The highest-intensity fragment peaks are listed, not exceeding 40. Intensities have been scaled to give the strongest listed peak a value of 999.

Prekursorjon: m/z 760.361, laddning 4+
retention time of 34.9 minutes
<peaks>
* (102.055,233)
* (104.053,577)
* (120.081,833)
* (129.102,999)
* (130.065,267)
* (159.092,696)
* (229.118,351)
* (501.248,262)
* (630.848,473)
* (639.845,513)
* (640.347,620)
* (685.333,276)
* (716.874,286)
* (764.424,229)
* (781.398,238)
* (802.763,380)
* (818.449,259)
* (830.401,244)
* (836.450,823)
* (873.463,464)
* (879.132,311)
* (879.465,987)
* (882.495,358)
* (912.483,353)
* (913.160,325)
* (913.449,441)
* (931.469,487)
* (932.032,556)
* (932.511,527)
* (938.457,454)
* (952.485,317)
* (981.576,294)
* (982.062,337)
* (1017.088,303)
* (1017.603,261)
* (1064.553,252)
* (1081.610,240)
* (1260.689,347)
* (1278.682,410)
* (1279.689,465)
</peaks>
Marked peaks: 102.055 [imm(E)] | 104.053 [imm(M)] | 120.081 [imm(F)] | 129.102 [y1-H2O] | 159.092 [imm(W)] | 630.848 [y12++] | 716.874 [y14++] | 781.398 [y15++] | 938.457 [y19++] | 1260.689 [y12]
Assignment: QLSNGSWGWFGGAEEGDPVMTAHVAHGLK
How sure: about even, 60%

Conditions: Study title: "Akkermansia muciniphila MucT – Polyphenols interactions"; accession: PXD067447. The sample was obtained from Akkermansia muciniphila ATCC BAA-835. Sample details: strain: MucT (ATCC BAA-835); material: cells; medium: basal medium; treatment: vehicle control; time: 12 h. For digestion, trypsin was used. Fragmentation by HCD; spectra measured on Orbitrap Exploris 480.